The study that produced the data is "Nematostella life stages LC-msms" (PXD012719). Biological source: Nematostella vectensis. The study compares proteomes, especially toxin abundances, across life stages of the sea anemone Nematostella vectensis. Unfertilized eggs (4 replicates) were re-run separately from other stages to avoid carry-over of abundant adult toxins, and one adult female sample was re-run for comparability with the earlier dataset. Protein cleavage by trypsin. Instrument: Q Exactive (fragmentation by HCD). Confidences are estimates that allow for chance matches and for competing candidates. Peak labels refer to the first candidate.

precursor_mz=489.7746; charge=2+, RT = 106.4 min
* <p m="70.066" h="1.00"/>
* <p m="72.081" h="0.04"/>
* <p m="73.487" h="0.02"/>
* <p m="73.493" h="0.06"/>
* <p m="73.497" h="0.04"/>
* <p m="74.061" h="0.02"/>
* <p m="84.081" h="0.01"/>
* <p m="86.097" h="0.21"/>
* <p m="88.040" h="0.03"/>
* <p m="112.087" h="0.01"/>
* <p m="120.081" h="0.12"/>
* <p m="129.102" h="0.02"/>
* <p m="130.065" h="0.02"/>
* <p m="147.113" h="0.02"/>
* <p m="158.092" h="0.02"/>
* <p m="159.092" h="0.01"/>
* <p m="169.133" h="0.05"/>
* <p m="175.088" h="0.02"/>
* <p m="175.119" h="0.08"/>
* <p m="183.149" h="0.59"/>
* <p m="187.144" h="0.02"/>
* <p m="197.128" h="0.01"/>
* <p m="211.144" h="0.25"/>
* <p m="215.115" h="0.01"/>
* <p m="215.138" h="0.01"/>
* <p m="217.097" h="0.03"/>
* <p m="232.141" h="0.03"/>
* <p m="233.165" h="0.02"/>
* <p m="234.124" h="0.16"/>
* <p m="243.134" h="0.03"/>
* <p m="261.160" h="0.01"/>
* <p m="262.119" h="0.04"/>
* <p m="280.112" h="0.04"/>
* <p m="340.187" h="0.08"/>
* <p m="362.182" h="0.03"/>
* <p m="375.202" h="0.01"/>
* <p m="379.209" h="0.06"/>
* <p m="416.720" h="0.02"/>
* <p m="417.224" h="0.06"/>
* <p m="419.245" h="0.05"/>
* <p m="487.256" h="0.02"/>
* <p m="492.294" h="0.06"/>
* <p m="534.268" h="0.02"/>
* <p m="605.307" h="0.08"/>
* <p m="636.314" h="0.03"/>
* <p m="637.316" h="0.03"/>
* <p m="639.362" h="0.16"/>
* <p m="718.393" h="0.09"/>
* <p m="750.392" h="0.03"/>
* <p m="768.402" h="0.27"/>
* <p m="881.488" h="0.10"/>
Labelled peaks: 70.066 (imm(P)) | 86.097 (imm(L/I)) | 112.087 (imm(R-NH3)) | 120.081 (imm(F)) | 158.092 (y1-NH3) | 175.119 (y1) | 183.149 (a2) | 211.144 (b2) | 215.115 (y2-NH3) | 215.138 (int. LE-CO) | 232.141 (y2) | 233.165 (int. FL-CO) | 243.134 (int. LE) | 261.160 (int. FL) | 340.187 (b3) | 362.182 (y3-NH3) | 379.209 (y3) | 487.256 (b4) | 492.294 (y4) | 639.362 (y5) | 750.392 (y6-H2O) | 768.402 (y6) | 881.488 (y7)
Sequence: PLEFLFGR
Match confidence: confident
Alternatives: none in contention
Elemental formula: C48H71N11O11
Theoretical neutral mass: 977.5335 Da
Precursor mass error: +1.2 ppm
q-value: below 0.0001
Organism: Nematostella vectensis